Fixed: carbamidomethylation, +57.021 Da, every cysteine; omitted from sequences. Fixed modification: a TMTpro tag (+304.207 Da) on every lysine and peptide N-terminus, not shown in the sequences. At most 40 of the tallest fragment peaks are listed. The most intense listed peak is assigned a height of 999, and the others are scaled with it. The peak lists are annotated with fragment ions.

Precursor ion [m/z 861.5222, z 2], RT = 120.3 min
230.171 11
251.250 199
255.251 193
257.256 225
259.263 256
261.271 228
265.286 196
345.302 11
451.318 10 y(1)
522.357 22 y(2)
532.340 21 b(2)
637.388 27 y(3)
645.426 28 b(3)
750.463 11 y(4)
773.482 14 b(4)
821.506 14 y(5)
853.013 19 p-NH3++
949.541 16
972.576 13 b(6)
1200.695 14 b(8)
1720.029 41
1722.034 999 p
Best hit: NIIQQAIDAK [90%]
Elemental formula: C64[13C]14H134N16[15N]4O22
Mass error: -2.0 ppm
Explained intensity: 46%
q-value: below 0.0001
Neutral mass: 1721.030 Da

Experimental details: Species of origin: Cricetulus griseus. Sample conditions: run type: fraction series; strain: CHO-K1 GS; material: cells; extract: tryptic peptides, high pH reversed-phase fraction; fraction: fraction 3. Proteins were digested with trypsin. Which instrument? timsTOF Pro.